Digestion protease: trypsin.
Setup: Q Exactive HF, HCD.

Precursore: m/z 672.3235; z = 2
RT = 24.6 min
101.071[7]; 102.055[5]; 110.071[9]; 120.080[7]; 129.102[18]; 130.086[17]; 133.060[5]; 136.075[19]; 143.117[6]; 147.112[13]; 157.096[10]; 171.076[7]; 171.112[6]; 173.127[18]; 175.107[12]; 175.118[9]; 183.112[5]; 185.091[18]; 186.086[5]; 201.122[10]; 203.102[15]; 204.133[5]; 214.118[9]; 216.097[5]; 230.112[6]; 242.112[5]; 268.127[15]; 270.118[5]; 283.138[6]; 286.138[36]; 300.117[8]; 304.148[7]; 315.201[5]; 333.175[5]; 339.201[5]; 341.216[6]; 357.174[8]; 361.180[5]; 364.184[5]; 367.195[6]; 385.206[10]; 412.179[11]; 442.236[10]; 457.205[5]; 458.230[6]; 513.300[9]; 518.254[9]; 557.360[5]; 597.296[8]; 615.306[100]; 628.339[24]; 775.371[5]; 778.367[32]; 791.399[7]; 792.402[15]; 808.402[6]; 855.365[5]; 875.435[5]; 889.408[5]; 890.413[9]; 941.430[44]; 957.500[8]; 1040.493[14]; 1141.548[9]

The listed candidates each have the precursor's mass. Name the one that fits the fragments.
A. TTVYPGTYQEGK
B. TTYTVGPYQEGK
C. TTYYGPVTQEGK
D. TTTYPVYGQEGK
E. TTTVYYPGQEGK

E: TTTVYYPGQEGK. How many b and y ions does each candidate match? 5 for A, 7 for B, 5 for C, 8 for D and 11 for E.

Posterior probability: 0.99
What each peak is:
  615.306 y6
  941.430 y8
  286.138 b3-H2O
  778.367 y7
  136.075 imm(Y)
  185.091 b2-H2O
  173.127 int TV-CO
  129.102 y1-H2O
  130.086 y1-NH3
  203.102 b2
  1040.493 y9
  147.112 y1
  175.107 a2
  412.179 int PGQE
  201.122 int TV
  385.206 b4-H2O
  1141.548 y10
  518.254 y5
  597.296 y6-H2O
  101.071 imm(Q)
  304.148 b3
  283.138 int PGQ
  333.175 y3
  183.112 int TV-H2O
  204.133 y2
  102.055 imm(E)
  364.184 int TVY
  186.086 int GQ